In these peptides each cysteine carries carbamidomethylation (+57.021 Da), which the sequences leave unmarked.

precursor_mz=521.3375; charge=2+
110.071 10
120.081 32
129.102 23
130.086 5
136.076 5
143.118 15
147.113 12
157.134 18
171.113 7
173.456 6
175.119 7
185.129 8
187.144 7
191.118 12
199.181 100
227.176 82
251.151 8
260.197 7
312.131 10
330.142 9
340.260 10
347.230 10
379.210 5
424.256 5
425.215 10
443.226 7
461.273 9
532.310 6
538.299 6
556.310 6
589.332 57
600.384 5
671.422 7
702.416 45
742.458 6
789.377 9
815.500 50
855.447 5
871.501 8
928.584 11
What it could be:
#1 ILLLGANSIK, 0.99
Elemental formula: C48H88N12O13; Error: +1.0 ppm; Bond coverage: 9 of 9; Protein match: Cyclically-permuted mutarotase family protein (HMPREF0397_0509, D5RBC4); Protein positions: 263-272; Species: Fusobacterium nucleatum; Residues the ladder does not order: none
Ions assigned: 129.102 is y1-H2O, 130.086 is y1-NH3, 143.118 is int. LG-CO, 147.113 is y1, 171.113 is int. LG, 199.181 is a2, 227.176 is b2, 260.197 is y2, 330.142 is int. GANS, 340.260 is b3, 347.230 is y3, 461.273 is y4, 532.310 is y5, 589.332 is y6, 702.416 is y7, 815.500 is y8, 928.584 is y9

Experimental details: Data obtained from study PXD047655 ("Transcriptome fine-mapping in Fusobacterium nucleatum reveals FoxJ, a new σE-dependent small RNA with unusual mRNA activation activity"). The sample analysed here came from Fusobacterium nucleatum subsp. nucleatum ATCC 23726. Recorded for this sample: strain: ATCC 23726; material: cells; genome: NZ_CP028109.1. Enzyme: trypsin. The spectra come from Orbitrap Fusion, and fragmentation was by HCD.